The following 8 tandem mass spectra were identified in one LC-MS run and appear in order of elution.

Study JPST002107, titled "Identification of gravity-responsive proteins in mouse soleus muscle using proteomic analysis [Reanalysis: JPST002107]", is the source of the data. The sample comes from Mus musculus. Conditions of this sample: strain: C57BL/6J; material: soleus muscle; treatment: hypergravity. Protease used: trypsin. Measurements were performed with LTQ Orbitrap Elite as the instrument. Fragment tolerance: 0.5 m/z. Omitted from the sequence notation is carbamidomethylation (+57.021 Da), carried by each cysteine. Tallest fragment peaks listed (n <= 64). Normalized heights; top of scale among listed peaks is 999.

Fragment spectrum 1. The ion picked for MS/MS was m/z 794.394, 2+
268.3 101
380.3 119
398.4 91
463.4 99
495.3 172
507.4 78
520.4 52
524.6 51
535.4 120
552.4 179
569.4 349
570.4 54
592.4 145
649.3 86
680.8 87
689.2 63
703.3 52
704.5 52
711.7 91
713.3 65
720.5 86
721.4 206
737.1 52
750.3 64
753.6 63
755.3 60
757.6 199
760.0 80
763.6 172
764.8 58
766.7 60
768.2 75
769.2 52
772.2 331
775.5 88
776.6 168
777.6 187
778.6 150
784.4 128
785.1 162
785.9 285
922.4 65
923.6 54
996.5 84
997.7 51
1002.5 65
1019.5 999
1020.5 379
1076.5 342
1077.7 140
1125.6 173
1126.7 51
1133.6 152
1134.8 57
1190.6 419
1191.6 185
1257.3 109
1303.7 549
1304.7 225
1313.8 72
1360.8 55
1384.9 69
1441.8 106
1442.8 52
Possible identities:
#1 HQGVM(ox)VGIMVGMGQK - 90%
From protein: Gamma actin-like protein (Actg1, Q9QZ83) | Protein's organism: Mus musculus | Order not fixed by the main ion series: H1-M5, V6-I8, M9-V10, M12-G13
Labelled peaks:
268.3 101 ?
380.3 119 ?
398.4 91 ?
463.4 99 y4
495.3 172 ?
507.4 78 ?
520.4 52 y5
524.6 51 ?
535.4 120 ?
552.4 179 b5-NH3
569.4 349 b5
570.4 54 b5 isotope
592.4 145 ?
649.3 86 ?
680.8 87 ?
689.2 63 ?
703.3 52 ?
704.5 52 ?
711.7 91 ?
713.3 65 ?
720.5 86 ?
721.4 206 b14²⁺
737.1 52 ?
750.3 64 y7
753.6 63 ?
755.3 60 ?
757.6 199 ?
760.0 80 ?
763.6 172 ?
764.8 58 ?
766.7 60 ?
768.2 75 ?
769.2 52 ?
772.2 331 ?
775.5 88 ?
776.6 168 ?
777.6 187 ?
778.6 150 ?
784.4 128 ?
785.1 162 ?
785.9 285 ?
922.4 65 ?
923.6 54 ?
996.5 84 ?
997.7 51 ?
1002.5 65 y10-NH3
1019.5 999 y10
1020.5 379 y10 isotope
1076.5 342 ?
1077.7 140 ?
1125.6 173 b11
1126.7 51 b11 isotope
1133.6 152 ?
1134.8 57 ?
1190.6 419 ?
1191.6 185 ?
1257.3 109 ?
1303.7 549 ?
1304.7 225 ?
1313.8 72 b13
1360.8 55 ?
1384.9 69 ?
1441.8 106 b14
1442.8 52 b14 isotope

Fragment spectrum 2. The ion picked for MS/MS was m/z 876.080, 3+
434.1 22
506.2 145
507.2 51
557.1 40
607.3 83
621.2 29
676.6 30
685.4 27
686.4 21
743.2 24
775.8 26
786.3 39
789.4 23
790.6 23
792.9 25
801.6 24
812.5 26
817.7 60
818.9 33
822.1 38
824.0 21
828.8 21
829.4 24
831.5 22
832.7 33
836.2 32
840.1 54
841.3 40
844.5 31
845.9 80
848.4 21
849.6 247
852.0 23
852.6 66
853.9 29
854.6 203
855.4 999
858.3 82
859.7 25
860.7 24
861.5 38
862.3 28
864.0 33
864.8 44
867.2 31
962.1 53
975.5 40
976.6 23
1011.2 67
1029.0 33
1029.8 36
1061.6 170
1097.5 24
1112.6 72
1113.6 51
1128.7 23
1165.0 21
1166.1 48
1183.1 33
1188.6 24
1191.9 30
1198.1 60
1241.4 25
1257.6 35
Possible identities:
#1 RSFDTPPPPM(ox)DEKHNYYTSISK - 99%
From protein: Phosphoglycerate mutase 2 (Pgam2, O70250) | Protein's organism: Mus musculus | Order not fixed by the main ion series: R1-D4, P7-D11, E12-K13, Y16-K22
Labelled peaks:
434.1 22 ?
506.2 145 b4
507.2 51 b4 isotope
557.1 40 ?
607.3 83 b5
621.2 29 ?
676.6 30 ?
685.4 27 ?
686.4 21 ?
743.2 24 ?
775.8 26 ?
786.3 39 ?
789.4 23 ?
790.6 23 ?
792.9 25 ?
801.6 24 ?
812.5 26 ?
817.7 60 ?
818.9 33 ?
822.1 38 ?
824.0 21 ?
828.8 21 ?
829.4 24 ?
831.5 22 ?
832.7 33 ?
836.2 32 ?
840.1 54 ?
841.3 40 ?
844.5 31 ?
845.9 80 ?
848.4 21 ?
849.6 247 ?
852.0 23 ?
852.6 66 ?
853.9 29 ?
854.6 203 ?
855.4 999 ?
858.3 82 ?
859.7 25 ?
860.7 24 ?
861.5 38 y7
862.3 28 ?
864.0 33 ?
864.8 44 ?
867.2 31 ?
962.1 53 y16²⁺
975.5 40 y8
976.6 23 y8 isotope
1011.2 67 ?
1029.0 33 ?
1029.8 36 ?
1061.6 170 ?
1097.5 24 ?
1112.6 72 y9
1113.6 51 y9 isotope
1128.7 23 ?
1165.0 21 ?
1166.1 48 ?
1183.1 33 ?
1188.6 24 ?
1191.9 30 ?
1198.1 60 ?
1241.4 25 ?
1257.6 35 b11

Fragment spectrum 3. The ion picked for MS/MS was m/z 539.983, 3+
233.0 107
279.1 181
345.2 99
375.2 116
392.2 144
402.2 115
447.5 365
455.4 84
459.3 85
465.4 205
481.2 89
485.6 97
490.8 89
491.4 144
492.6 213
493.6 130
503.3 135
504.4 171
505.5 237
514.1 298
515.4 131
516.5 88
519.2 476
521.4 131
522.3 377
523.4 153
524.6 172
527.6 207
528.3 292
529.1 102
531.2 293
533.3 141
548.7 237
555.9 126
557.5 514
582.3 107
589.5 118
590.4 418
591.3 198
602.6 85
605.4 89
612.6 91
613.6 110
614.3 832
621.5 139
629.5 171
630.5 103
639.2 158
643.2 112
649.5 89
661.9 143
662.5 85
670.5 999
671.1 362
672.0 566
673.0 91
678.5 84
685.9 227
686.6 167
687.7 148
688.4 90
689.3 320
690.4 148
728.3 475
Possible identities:
#1 YDLLEKNINIVRK - 99%
From protein: Aconitate hydratase, mitochondrial (Aco2, Q99KI0) | Protein's organism: Mus musculus | Order not fixed by the main ion series: E5-I8, I10-K13
Labelled peaks:
233.0 107 ?
279.1 181 b2
345.2 99 ?
375.2 116 ?
392.2 144 b3
402.2 115 ?
447.5 365 y11³⁺
455.4 84 ?
459.3 85 ?
465.4 205 ?
481.2 89 ?
485.6 97 ?
490.8 89 ?
491.4 144 ?
492.6 213 ?
493.6 130 ?
503.3 135 ?
504.4 171 ?
505.5 237 b4
514.1 298 ?
515.4 131 y4
516.5 88 ?
519.2 476 ?
521.4 131 ?
522.3 377 ?
523.4 153 ?
524.6 172 ?
527.6 207 ?
528.3 292 ?
529.1 102 ?
531.2 293 ?
533.3 141 ?
548.7 237 ?
555.9 126 ?
557.5 514 y9²⁺
582.3 107 ?
589.5 118 ?
590.4 418 ?
591.3 198 ?
602.6 85 ?
605.4 89 ?
612.6 91 ?
613.6 110 ?
614.3 832 y10²⁺
621.5 139 ?
629.5 171 y5
630.5 103 ?
639.2 158 ?
643.2 112 ?
649.5 89 ?
661.9 143 ?
662.5 85 ?
670.5 999 y11²⁺
671.1 362 ?
672.0 566 ?
673.0 91 ?
678.5 84 ?
685.9 227 ?
686.6 167 ?
687.7 148 ?
688.4 90 ?
689.3 320 ?
690.4 148 ?
728.3 475 y12²⁺

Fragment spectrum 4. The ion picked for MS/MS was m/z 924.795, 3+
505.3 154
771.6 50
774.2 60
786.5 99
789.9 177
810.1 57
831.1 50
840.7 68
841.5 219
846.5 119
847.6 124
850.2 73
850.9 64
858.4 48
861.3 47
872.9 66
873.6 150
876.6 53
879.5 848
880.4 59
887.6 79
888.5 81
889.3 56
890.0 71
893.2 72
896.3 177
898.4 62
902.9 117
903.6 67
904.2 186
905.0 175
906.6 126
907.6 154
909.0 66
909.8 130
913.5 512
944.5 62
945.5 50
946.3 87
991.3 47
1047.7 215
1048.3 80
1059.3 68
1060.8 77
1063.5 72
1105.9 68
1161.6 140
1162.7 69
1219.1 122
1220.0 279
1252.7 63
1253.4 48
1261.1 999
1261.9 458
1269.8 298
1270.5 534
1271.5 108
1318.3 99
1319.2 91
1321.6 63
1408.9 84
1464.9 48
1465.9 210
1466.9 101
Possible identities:
#1 HPTDLDASKITHGQFDERYVLSSR - 90%
From protein: Creatine kinase S-type, mitochondrial (Ckmt2, Q6P8J7) | Protein's organism: Mus musculus | Order not fixed by the main ion series: D4-D6, A7-D16, E17-R24
Labelled peaks:
505.3 154 y8²⁺
771.6 50 ?
774.2 60 ?
786.5 99 ?
789.9 177 ?
810.1 57 ?
831.1 50 ?
840.7 68 ?
841.5 219 ?
846.5 119 ?
847.6 124 ?
850.2 73 ?
850.9 64 ?
858.4 48 ?
861.3 47 ?
872.9 66 ?
873.6 150 ?
876.6 53 ?
879.5 848 y23³⁺
880.4 59 ?
887.6 79 ?
888.5 81 ?
889.3 56 ?
890.0 71 ?
893.2 72 ?
896.3 177 ?
898.4 62 ?
902.9 117 ?
903.6 67 ?
904.2 186 ?
905.0 175 ?
906.6 126 ?
907.6 154 ?
909.0 66 ?
909.8 130 ?
913.5 512 ?
944.5 62 ?
945.5 50 ?
946.3 87 ?
991.3 47 ?
1047.7 215 y18²⁺
1048.3 80 ?
1059.3 68 ?
1060.8 77 ?
1063.5 72 ?
1105.9 68 ?
1161.6 140 y20²⁺ or b11-H2O
1162.7 69 ?
1219.1 122 y21²⁺
1220.0 279 ?
1252.7 63 ?
1253.4 48 ?
1261.1 999 ?
1261.9 458 ?
1269.8 298 y22²⁺
1270.5 534 ?
1271.5 108 ?
1318.3 99 y23²⁺
1319.2 91 ?
1321.6 63 ?
1408.9 84 ?
1464.9 48 ?
1465.9 210 ?
1466.9 101 ?

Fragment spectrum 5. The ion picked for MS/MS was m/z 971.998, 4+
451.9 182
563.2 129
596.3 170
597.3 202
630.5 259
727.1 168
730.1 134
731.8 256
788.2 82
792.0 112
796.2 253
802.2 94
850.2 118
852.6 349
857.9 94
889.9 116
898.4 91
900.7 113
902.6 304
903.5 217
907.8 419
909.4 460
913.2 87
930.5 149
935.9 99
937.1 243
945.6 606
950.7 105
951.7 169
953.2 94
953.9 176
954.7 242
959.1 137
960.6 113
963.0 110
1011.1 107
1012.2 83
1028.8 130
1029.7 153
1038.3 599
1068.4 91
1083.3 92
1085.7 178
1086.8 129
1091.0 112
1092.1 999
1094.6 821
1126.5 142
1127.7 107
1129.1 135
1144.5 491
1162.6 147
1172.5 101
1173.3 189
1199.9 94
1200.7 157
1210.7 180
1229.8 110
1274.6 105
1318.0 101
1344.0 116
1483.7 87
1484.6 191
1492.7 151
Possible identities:
#1 QELNEPPKQSTSFLVLQEILESDGKGDPNKPSGFR - 90%
From protein: PDZ and LIM domain protein 1 (Pdlim1, O70400) | Protein's organism: Mus musculus | Order not fixed by the main ion series: Q1-L3, N4-V15, L16-E18, L20-D23, G24-D27, P28-K30, P31-R35
Labelled peaks:
451.9 182 y8²⁺
563.2 129 y5
596.3 170 b5-H2O
597.3 202 b5-NH3
630.5 259 y12²⁺
727.1 168 ?
730.1 134 ?
731.8 256 ?
788.2 82 ?
792.0 112 ?
796.2 253 ?
802.2 94 ?
850.2 118 b15²⁺
852.6 349 y16²⁺
857.9 94 ?
889.9 116 ?
898.4 91 ?
900.7 113 ?
902.6 304 y8
903.5 217 y8 isotope
907.8 419 ?
909.4 460 y17²⁺
913.2 87 ?
930.5 149 ?
935.9 99 ?
937.1 243 ?
945.6 606 ?
950.7 105 ?
951.7 169 ?
953.2 94 ?
953.9 176 ?
954.7 242 ?
959.1 137 ?
960.6 113 ?
963.0 110 ?
1011.1 107 ?
1012.2 83 ?
1028.8 130 ?
1029.7 153 ?
1038.3 599 ?
1068.4 91 ?
1083.3 92 ?
1085.7 178 ?
1086.8 129 ?
1091.0 112 ?
1092.1 999 b19²⁺
1094.6 821 ?
1126.5 142 ?
1127.7 107 ?
1129.1 135 ?
1144.5 491 ?
1162.6 147 ?
1172.5 101 y32³⁺
1173.3 189 ?
1199.9 94 ?
1200.7 157 ?
1210.7 180 ?
1229.8 110 ?
1274.6 105 ?
1318.0 101 ?
1344.0 116 ?
1483.7 87 ?
1484.6 191 ?
1492.7 151 b27²⁺

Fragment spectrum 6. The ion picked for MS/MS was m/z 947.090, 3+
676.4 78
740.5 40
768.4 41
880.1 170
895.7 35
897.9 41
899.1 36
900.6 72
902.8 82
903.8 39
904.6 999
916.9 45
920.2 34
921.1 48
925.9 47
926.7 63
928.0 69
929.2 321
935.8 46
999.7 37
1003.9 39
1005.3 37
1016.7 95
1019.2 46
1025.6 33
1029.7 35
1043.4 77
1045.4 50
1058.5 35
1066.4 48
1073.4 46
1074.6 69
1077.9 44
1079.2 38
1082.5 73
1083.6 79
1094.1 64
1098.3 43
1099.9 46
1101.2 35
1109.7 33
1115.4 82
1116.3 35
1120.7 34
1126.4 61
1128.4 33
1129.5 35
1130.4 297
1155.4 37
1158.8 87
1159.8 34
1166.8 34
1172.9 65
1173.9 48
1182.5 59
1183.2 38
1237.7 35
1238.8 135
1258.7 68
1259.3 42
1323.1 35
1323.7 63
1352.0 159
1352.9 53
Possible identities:
#1 HGESLWNQENRFCGWFDAELSEK - 90%
From protein: Phosphoglycerate mutase 2 (Pgam2, O70250) | Protein's organism: Mus musculus | Order not fixed by the main ion series: G2-L5, W6-E9, N10-L20, S21-K23
Labelled peaks:
676.4 78 ?
740.5 40 ?
768.4 41 ?
880.1 170 y14²⁺
895.7 35 ?
897.9 41 ?
899.1 36 ?
900.6 72 ?
902.8 82 ?
903.8 39 ?
904.6 999 ?
916.9 45 ?
920.2 34 ?
921.1 48 ?
925.9 47 ?
926.7 63 ?
928.0 69 ?
929.2 321 ?
935.8 46 ?
999.7 37 ?
1003.9 39 ?
1005.3 37 ?
1016.7 95 ?
1019.2 46 ?
1025.6 33 ?
1029.7 35 ?
1043.4 77 ?
1045.4 50 ?
1058.5 35 ?
1066.4 48 ?
1073.4 46 ?
1074.6 69 ?
1077.9 44 ?
1079.2 38 ?
1082.5 73 ?
1083.6 79 ?
1094.1 64 ?
1098.3 43 ?
1099.9 46 ?
1101.2 35 ?
1109.7 33 ?
1115.4 82 ?
1116.3 35 ?
1120.7 34 ?
1126.4 61 ?
1128.4 33 ?
1129.5 35 ?
1130.4 297 ?
1155.4 37 ?
1158.8 87 y18²⁺
1159.8 34 ?
1166.8 34 ?
1172.9 65 ?
1173.9 48 ?
1182.5 59 ?
1183.2 38 ?
1237.7 35 ?
1238.8 135 b20²⁺
1258.7 68 ?
1259.3 42 ?
1323.1 35 ?
1323.7 63 ?
1352.0 159 y22²⁺
1352.9 53 ?

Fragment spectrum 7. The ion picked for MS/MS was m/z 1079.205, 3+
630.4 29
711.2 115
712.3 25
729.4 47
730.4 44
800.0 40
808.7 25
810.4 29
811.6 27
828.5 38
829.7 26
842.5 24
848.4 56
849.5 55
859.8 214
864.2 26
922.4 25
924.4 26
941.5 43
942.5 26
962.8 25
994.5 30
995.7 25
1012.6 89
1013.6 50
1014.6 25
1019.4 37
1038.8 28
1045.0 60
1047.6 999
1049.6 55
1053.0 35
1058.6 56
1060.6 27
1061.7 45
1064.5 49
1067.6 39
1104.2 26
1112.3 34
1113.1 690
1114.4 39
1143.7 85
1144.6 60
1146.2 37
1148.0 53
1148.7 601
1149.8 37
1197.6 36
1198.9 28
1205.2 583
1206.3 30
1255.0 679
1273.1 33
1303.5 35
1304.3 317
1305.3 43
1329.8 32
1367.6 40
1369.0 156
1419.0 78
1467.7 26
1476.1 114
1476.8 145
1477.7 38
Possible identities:
#1 WVDTQVVLAMPYDTPVPGYRNNVVNTMR - 90%
Order not fixed by the main ion series: W1-V2, D3-Q5, P11-D13, T14-V16, P17-R28
Labelled peaks:
630.4 29 b5
711.2 115 y12²⁺
712.3 25 ?
729.4 47 b6
730.4 44 ?
800.0 40 ?
808.7 25 ?
810.4 29 ?
811.6 27 ?
828.5 38 b7
829.7 26 b7 isotope
842.5 24 ?
848.4 56 ?
849.5 55 ?
859.8 214 y15²⁺
864.2 26 ?
922.4 25 ?
924.4 26 ?
941.5 43 b8
942.5 26 b8 isotope
962.8 25 ?
994.5 30 ?
995.7 25 ?
1012.6 89 b9
1013.6 50 b9 isotope
1014.6 25 ?
1019.4 37 ?
1038.8 28 ?
1045.0 60 ?
1047.6 999 ?
1049.6 55 ?
1053.0 35 ?
1058.6 56 ?
1060.6 27 ?
1061.7 45 ?
1064.5 49 ?
1067.6 39 ?
1104.2 26 ?
1112.3 34 ?
1113.1 690 ?
1114.4 39 ?
1143.7 85 b10
1144.6 60 b10 isotope
1146.2 37 ?
1148.0 53 ?
1148.7 601 ?
1149.8 37 ?
1197.6 36 ?
1198.9 28 ?
1205.2 583 ?
1206.3 30 ?
1255.0 679 ?
1273.1 33 ?
1303.5 35 ?
1304.3 317 ?
1305.3 43 ?
1329.8 32 ?
1367.6 40 ?
1369.0 156 ?
1419.0 78 ?
1467.7 26 ?
1476.1 114 y26²⁺
1476.8 145 ?
1477.7 38 ?

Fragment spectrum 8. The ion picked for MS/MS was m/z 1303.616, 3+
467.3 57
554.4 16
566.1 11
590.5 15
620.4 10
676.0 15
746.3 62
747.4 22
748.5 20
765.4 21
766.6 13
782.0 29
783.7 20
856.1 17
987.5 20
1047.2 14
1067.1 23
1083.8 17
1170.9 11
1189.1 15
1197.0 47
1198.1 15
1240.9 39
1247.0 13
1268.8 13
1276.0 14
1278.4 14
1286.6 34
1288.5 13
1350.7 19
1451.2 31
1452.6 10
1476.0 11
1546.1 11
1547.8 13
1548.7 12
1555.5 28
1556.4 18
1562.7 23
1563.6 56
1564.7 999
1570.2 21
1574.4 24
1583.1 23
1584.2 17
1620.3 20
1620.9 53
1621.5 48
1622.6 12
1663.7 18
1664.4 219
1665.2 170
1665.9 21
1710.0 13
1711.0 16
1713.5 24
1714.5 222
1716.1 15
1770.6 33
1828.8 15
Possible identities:
#1 QGANIVSLPECFNSPYGTTYFPDYAEKIPGESTQK - 90%
From protein: Omega-amidase NIT2 (Nit2, Q9JHW2) | Protein's organism: Mus musculus | Order not fixed by the main ion series: Q1-I5, V6-S7, P9-S14, P15-F21, P22-I28, P29-K35
Labelled peaks:
467.3 57 b5-NH3
554.4 16 ?
566.1 11 ?
590.5 15 ?
620.4 10 ?
676.0 15 ?
746.3 62 y7
747.4 22 y7 isotope
748.5 20 ?
765.4 21 b8-H2O
766.6 13 b8-H2O isotope
782.0 29 y14²⁺
783.7 20 ?
856.1 17 ?
987.5 20 ?
1047.2 14 ?
1067.1 23 ?
1083.8 17 ?
1170.9 11 ?
1189.1 15 ?
1197.0 47 y21²⁺
1198.1 15 ?
1240.9 39 ?
1247.0 13 ?
1268.8 13 ?
1276.0 14 ?
1278.4 14 ?
1286.6 34 ?
1288.5 13 ?
1350.7 19 ?
1451.2 31 ?
1452.6 10 ?
1476.0 11 ?
1546.1 11 ?
1547.8 13 ?
1548.7 12 ?
1555.5 28 ?
1556.4 18 ?
1562.7 23 y14
1563.6 56 y27²⁺
1564.7 999 ?
1570.2 21 ?
1574.4 24 ?
1583.1 23 ?
1584.2 17 ?
1620.3 20 y28²⁺
1620.9 53 ?
1621.5 48 ?
1622.6 12 ?
1663.7 18 ?
1664.4 219 ?
1665.2 170 ?
1665.9 21 ?
1710.0 13 ?
1711.0 16 ?
1713.5 24 y30²⁺
1714.5 222 b31-H2O²⁺
1716.1 15 ?
1770.6 33 ?
1828.8 15 ?